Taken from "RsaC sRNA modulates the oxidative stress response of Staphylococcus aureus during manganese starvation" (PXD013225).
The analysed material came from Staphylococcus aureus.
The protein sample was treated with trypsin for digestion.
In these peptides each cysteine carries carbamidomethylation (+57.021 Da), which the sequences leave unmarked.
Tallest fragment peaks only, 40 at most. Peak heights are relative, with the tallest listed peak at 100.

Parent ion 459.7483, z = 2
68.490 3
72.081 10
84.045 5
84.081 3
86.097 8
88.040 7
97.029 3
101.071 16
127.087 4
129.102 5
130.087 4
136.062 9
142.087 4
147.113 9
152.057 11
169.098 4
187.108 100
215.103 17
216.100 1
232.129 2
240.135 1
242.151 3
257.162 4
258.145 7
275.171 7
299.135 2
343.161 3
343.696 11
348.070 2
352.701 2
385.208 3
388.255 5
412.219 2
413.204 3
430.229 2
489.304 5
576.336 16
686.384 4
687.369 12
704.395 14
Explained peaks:
- imm(V), 72.081
- imm(Q-NH3), 84.045
- imm(K-NH3), 84.081
- imm(L/I), 86.097
- a1, 88.040
- imm(Q), 101.071
- y1-H2O, 129.102
- y1-NH3, 130.087
- y1, 147.113
- a2, 187.108
- b2, 215.103
- internal QS, 216.100
- internal LQ, 242.151
- y2-H2O, 257.162
- y2-NH3, 258.145
- y2, 275.171
- b3, 343.161
- y6-H2O++, 343.696
- y6++, 352.701
- y3, 388.255
- internal QSTL, 430.229
- y4, 489.304
- y5, 576.336
- y6-H2O, 686.384
- y6-NH3, 687.369
- y6, 704.395
Peptide: DVQSTLQK (99%)
Modified residues: none | Monoisotopic mass: 917.4818 Da | Matched intensity: 85% | Bonds covered: 6 of 7 | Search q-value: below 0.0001 | Protein match: ATP synthase subunit beta (atpD, P63679) | Residues whose order the peaks leave open: D1-V2